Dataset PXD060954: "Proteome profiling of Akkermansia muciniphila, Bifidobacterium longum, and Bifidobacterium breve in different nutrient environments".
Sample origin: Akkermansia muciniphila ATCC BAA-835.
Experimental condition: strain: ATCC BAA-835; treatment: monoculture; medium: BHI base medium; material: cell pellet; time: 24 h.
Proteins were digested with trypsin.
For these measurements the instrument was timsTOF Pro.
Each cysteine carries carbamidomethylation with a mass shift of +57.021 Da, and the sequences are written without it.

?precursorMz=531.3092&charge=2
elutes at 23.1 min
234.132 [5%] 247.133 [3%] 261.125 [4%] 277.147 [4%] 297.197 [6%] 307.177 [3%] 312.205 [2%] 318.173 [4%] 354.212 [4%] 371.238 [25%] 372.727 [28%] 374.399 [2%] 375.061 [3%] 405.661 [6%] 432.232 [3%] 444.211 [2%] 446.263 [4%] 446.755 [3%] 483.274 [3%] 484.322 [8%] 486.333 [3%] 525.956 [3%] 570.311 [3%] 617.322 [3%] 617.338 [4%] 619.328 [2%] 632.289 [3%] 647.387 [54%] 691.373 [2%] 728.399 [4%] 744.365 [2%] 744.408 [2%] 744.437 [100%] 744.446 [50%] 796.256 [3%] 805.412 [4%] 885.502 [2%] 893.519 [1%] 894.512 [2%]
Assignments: 744.437: y6, 647.387: y5, 372.727: y6++, 371.238: y3, 484.322: y4, 446.263: y7++, 354.212: y3-NH3, 691.373: b6
Plausible peptides: {"GLFPYLPVR": "99%"}
Chemical formula: C53H80N12O11; Mass error: -2.9 ppm; Share of listed intensity explained: 62%; Cleavages seen: 5 of 8; Protein's organism: Akkermansia muciniphila